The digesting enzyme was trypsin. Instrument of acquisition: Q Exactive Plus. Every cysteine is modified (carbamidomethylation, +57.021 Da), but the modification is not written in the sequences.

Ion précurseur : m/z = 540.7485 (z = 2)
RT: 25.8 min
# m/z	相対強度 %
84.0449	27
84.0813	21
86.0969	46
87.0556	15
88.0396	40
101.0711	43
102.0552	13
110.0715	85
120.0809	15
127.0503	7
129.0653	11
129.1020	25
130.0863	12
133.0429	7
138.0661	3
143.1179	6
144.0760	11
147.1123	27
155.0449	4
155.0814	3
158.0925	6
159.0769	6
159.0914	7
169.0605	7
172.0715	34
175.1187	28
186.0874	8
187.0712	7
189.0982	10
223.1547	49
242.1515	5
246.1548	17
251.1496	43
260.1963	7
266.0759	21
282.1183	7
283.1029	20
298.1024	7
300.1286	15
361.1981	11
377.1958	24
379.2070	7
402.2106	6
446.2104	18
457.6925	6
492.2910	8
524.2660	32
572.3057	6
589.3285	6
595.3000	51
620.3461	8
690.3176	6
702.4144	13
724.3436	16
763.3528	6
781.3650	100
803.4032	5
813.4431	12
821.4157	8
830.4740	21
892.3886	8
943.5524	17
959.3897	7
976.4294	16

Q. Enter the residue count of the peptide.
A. 10 residues in total.

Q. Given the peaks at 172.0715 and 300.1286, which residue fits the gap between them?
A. The peaks are 128.0571 apart, matching glutamine (Q) with residue mass 128.0586.

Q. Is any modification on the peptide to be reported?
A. No, none to report.

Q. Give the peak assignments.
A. {"y1 +R": 175.1187, "y2 +A": 246.1548, "y3 +M": 377.1958, "y4 +F": 524.2660, "y5 +A": 595.3000, "y6 +E": 724.3436, "y7 +G": 781.3650, "b2 +NG": 172.0715, "b3 +Q": 300.1286, "y1-NH3": 158.0925, "y7-H2O": 763.3528, "y8-NH3": 892.3886, "y8-H2O(2+)": 446.2104, "b2-NH3": 155.0449, "b3-H2O": 282.1183, "b3-NH3": 283.1029, "a1": 87.0556, "a2": 144.0760, "Imm-E-H2O": 84.0449, "Imm-Q": 101.0711, "Imm-E": 102.0552, "Imm-F": 120.0809}

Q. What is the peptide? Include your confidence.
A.
#1 NGQGEAFMAR, probability 0.99
Probable co-eluting peptide: HLQIQNSLK/2 at m/z 540.81, with y1 147.1123, b2 251.1496, y2 260.1963, b3 379.2070, b4 492.2910, y5 589.3285, b5 620.3461, y6 702.4144, y7 830.4740, y8 943.5524